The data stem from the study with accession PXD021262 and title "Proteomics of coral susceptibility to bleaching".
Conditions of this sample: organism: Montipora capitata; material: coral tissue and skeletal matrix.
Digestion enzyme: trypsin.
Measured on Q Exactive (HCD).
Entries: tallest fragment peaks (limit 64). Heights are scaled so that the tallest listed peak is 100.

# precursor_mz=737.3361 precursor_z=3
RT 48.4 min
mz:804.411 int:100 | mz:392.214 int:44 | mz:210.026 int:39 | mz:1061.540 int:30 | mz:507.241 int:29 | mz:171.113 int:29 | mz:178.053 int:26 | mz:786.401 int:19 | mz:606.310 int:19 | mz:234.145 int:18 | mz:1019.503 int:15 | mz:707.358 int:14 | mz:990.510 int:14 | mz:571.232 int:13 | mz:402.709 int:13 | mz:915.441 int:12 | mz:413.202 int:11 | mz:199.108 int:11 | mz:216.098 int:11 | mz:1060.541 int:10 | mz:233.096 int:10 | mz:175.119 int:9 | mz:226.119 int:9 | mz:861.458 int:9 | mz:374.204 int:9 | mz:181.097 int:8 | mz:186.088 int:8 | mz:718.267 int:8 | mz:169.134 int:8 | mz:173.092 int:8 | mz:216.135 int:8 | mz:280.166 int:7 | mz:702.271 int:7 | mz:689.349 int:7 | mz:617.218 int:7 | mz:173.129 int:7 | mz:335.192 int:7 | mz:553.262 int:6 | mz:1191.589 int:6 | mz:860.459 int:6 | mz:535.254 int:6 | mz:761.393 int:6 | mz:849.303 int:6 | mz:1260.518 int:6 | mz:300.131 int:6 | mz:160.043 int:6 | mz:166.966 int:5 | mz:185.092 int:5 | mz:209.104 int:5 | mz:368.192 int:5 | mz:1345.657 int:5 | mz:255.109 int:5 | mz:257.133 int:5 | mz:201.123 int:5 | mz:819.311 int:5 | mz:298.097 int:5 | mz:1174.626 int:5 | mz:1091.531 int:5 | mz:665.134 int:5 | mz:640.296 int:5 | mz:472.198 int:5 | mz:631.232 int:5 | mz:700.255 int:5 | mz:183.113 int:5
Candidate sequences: {"GLMTTC(+57.02)HAM(+15.99)TASQPTVDGTSK": "75%", "GLM(+15.99)TTC(+57.02)HAMTASQPTVDGTSK": "25%"}
Observed mass: 2208.986 Da
Fragment annotation (first sequence):
171.113: b2
173.092: internal TA
173.129: internal TV-CO
181.097: internal PT-H2O
183.113: internal TV-H2O
199.108: internal PT
201.123: internal TV
209.104: internal HA
216.098: internal SQ
216.135: y2-H2O
226.119: internal QP
233.096: internal MT
234.145: y2
298.097: internal C(+57.02)H
335.192: y3
374.204: y4-H2O
392.214: y4
402.709: y8++
413.202: internal PTVD
507.241: y5
606.310: y6
689.349: y7-H2O
707.358: y7
786.401: y8-H2O
804.411: y8
915.441: y9-NH3
1019.503: y10
1191.589: y12
1260.518: b12-H2O
1345.657: y14-CH4SO